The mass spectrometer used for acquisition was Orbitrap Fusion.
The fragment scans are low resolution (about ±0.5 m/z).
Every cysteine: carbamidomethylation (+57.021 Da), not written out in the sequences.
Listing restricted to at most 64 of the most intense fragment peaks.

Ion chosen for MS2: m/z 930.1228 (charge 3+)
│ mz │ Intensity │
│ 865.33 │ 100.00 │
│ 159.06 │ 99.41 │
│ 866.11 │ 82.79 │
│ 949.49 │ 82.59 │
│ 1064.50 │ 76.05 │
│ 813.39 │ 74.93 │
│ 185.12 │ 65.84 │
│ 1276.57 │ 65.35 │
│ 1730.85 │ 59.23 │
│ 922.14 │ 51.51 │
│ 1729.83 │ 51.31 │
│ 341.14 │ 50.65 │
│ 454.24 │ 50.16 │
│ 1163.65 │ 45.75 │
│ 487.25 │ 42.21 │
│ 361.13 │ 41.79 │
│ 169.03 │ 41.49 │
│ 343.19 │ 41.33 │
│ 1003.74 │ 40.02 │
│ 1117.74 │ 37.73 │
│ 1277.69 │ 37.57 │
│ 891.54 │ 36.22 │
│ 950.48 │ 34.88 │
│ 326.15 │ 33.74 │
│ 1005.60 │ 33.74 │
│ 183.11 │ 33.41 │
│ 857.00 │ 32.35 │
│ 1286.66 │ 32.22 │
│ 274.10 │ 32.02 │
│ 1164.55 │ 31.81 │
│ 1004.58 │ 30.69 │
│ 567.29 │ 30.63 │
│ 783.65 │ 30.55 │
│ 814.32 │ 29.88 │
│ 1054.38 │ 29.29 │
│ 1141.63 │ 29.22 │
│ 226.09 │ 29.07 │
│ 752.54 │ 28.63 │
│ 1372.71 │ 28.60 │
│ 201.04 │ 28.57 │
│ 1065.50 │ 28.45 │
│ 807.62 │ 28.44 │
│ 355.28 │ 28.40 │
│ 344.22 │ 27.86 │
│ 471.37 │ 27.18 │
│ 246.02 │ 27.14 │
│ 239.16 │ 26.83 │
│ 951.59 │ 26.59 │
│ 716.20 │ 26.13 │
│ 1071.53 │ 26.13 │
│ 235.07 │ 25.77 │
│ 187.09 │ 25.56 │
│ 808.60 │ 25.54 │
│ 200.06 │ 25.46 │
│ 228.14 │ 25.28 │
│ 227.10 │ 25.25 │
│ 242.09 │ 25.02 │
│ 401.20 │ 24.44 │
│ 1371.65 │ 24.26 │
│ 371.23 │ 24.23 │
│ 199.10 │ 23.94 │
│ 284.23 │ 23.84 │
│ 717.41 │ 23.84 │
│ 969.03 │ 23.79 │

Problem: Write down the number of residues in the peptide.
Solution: Length: 24 residues.

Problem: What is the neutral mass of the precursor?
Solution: 2787.347 Da, i.e. (m/z − 1.00728) × 3.

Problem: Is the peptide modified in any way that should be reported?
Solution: Yes. The peptide carries the following: a heavy SILAC label on K17 and a heavy SILAC label on R24.

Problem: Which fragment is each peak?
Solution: 159.06 Imm-W | 185.12 y1 | 246.02 a2 | 274.10 b2 | 361.13 b3 | 487.25 y4 | 716.20 y6 | 752.54 y13^2 | 813.39 y7 | 814.32 y7+i | 865.33 y15^2 | 922.14 y16^2 | 949.49 y8 | 950.48 y8+i | 1003.74 y17^2 | 1054.38 y18^2 | 1064.50 y9 | 1065.50 y9+i | 1163.65 y10 | 1164.55 y10+i | 1276.57 y11 | 1277.69 y11+i | 1371.65 a12 or y12-H2O | 1372.71 y12-NH3 | 1729.83 y15 | 1730.85 y15+i

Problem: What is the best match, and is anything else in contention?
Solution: WSSFSSTYLPENILVDK[Label:13C(6)15N(2)]PNDQSSR[Label:13C(6)15N(4)]
Confidence in the match: 99%

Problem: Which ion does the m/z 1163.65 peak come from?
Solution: m/z 1163.65 = y10; the last 10 residues (VDKPNDQSSR), charge 1+.